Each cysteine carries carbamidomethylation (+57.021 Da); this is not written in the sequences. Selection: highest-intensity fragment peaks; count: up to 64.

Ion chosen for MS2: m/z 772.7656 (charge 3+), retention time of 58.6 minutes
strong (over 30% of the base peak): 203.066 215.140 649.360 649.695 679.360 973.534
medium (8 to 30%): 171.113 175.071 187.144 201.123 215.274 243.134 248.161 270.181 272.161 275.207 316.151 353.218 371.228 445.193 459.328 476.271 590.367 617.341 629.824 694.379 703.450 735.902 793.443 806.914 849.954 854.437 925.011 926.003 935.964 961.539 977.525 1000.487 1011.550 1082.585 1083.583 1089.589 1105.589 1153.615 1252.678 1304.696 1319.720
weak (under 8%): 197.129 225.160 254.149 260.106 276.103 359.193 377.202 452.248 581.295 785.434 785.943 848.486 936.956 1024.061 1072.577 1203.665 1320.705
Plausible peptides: {"VGLTPPSVAELVAAGHEVIVETK": "90%"}
Formula: C104H174N26O33
Matched intensity: 35%
Observed mass: 2315.275 Da
Order not shown by the fragments: V1-L3, P6-L11, G15-I19, T22-K23
Peaks accounted for: y2+ = 248.161 | GLT-H2O internal = 254.149 | b3+ = 270.181 | GLT internal = 272.161 | b4-H2O+ = 353.218 | y3-H2O+ = 359.193 | b4+ = 371.228 | y3+ = 377.202 | PPSVA internal = 452.248 | y4+ = 476.271 | PPSVAE internal = 581.295 | y18++ = 925.011 | b20-H2O++ = 961.539 | y19++ = 973.534 | y9+ = 1011.550 | y20++ = 1024.061 | y10+ = 1082.585 | y10+ iso1 = 1083.583 | y11+ = 1153.615 | y12+ = 1252.678
Probable second peptide in the scan: SDLEM[Oxidation]QYETLQEELMALKK/3 at m/z 772.38, with b2+ = 203.066 | y2+ = 275.207 | b3+ = 316.151 | b4+ = 445.193 | y4+ = 459.328 | y5+ = 590.367 | y6+ = 703.450

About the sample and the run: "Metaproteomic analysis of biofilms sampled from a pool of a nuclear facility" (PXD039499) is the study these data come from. Recorded for this sample: organism: biofilm bacterial community (Sphingomonas, Caulobacter, Acidovorax); material: biofilm scraped from pool wall; setting: storage pool for radioactive materials in a nuclear facility. Proteins were digested with trypsin. The instrument was Q Exactive HF.